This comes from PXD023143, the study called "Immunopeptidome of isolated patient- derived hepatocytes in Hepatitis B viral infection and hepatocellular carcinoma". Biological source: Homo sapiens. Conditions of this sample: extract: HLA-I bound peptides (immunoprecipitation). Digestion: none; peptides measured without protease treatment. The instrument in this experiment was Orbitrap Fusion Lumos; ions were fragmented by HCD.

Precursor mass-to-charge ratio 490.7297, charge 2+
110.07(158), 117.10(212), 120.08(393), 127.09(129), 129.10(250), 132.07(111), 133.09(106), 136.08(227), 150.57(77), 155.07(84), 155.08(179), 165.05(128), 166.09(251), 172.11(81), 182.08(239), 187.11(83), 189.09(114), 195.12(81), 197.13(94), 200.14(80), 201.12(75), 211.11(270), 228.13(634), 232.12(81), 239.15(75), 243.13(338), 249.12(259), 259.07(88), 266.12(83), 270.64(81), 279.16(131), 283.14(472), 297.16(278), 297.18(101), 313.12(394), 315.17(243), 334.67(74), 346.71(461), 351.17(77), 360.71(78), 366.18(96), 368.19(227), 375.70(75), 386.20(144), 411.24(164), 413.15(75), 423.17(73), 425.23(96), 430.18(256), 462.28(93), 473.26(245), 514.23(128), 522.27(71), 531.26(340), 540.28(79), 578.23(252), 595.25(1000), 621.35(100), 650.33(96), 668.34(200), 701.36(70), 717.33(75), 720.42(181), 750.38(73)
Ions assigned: y_1 = 166.09; y_2 = 313.12; y_5 = 595.25; b_2 = 228.13; b_3 = 315.17; b_4 = 386.20; b_6 = 540.28; b_7 = 668.34; y_2-CH4SO = 249.12; y_3-H2O = 423.17; y_5-CH4SO = 531.26; y_5-NH3 = 578.23; b_2-NH3 = 211.11; b_3-H2O = 297.16; b_4-H2O = 368.19; b_6-H2O = 522.27; b_7-H2O = 650.33; a_2 = 200.14; int PGQ = 283.14; int PGQM[Oxidation] = 430.18; imm. F = 120.08
Best match: VQSAPGQM[Oxidation]F, probability 99%
Mods: oxidation on M8
Calculated monoisotopic mass: 979.4433 Da
Error: +1.6 ppm
Explained intensity: 52%
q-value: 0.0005
From protein: Galectin-9 (LGALS9, O00182)
Location: 200-208
Measured neutral mass: 979.445 Da
Residues the ladder does not order: V1-Q2, P5-G6